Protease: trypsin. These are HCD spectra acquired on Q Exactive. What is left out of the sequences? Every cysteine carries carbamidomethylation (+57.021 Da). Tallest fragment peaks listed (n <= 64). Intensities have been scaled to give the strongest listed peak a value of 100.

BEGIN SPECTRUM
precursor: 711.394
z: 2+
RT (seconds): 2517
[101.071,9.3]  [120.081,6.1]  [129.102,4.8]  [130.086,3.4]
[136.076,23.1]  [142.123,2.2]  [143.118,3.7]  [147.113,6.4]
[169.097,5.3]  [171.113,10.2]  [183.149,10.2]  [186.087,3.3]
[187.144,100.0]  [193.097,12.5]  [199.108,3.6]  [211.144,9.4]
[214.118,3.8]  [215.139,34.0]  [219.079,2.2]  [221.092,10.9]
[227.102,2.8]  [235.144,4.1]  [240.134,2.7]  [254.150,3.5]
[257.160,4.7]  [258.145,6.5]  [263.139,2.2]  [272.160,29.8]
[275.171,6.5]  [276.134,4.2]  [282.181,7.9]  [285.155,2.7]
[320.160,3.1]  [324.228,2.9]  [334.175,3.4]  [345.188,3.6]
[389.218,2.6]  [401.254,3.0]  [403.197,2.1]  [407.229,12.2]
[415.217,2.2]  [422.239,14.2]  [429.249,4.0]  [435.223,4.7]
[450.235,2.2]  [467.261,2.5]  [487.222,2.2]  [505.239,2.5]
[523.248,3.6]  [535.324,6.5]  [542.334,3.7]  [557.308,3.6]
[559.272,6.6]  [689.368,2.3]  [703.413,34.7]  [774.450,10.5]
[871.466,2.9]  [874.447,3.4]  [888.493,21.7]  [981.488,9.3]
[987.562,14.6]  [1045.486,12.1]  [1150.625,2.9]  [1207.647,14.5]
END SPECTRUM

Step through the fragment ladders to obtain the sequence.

The precursor m/z of 711.394 at charge 2+ translates to a neutral mass of 1420.773 Da.

With water plus a proton (19.018) as the starting point, the y ladder from the C-terminus reads:
y1 147.113: +128.095 = K
y2 275.171: +128.058 = Q
y3 422.239: +147.068 = F
y4 535.324: +113.085 = L/I
y6 703.413: +168.089 = possibly A + P
y7 774.450: +71.037 = A
y8 888.493: +114.043 = N
y9 987.562: +99.069 = V
y10 1150.625: +163.063 = Y
y11 1207.647: +57.022 = G
From the last y ion up to MH+: 214.13 = possibly L/I + T

Here is the b series, read from the N-terminus and starting from a proton (1.007):
b2 215.139: +214.132 = possibly L/I + T
b3 272.160: +57.021 = G
b4 435.223: +163.063 = Y

From these steps alone: [gap 214.132]GYVNA[gap 168.089]LFQK. Any L could be I.

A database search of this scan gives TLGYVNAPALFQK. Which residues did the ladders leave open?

214.132 Da is TL, whose residues add up to 214.132.
168.089 Da is PA, whose residues add up to 168.090.
Calculated mass 1420.771 Da; observed 1420.773 Da.

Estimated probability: 0.99
Identified fragments: 147.113 = y1+ +K | 275.171 = y2+ +Q | 422.239 = y3+ +F | 535.324 = y4+ +L | 703.413 = y6+ +PA | 774.450 = y7+ +A | 888.493 = y8+ +N | 987.562 = y9+ +V | 1150.625 = y10+ +Y | 1207.647 = y11+ +G | 215.139 = b2+ +TL | 272.160 = b3+ +G | 435.223 = b4+ +Y | 129.102 = y1-H2O+ | 130.086 = y1-NH3+ | 257.160 = y2-H2O+ | 258.145 = y2-NH3+ | 871.466 = y8-NH3+ | 254.150 = b3-H2O+ | 187.144 = a2+ | 407.229 = a4+ | 143.118 = internal LG-CO | 169.097 = internal AP | 171.113 = internal LG | 186.087 = internal NA | 193.097 = internal GY-CO | 214.118 = internal VN | 221.092 = internal GY | 235.144 = internal YV-CO | 240.134 = internal APA | 263.139 = internal YV | 276.134 = internal FQ | 282.181 = internal PAL | 285.155 = internal VNA | 320.160 = internal GYV | 334.175 = internal LGY | 389.218 = internal LFQ | 429.249 = internal PALF | 557.308 = internal PALFQ | 101.071 = Q immonium | 120.081 = F immonium | 136.076 = Y immonium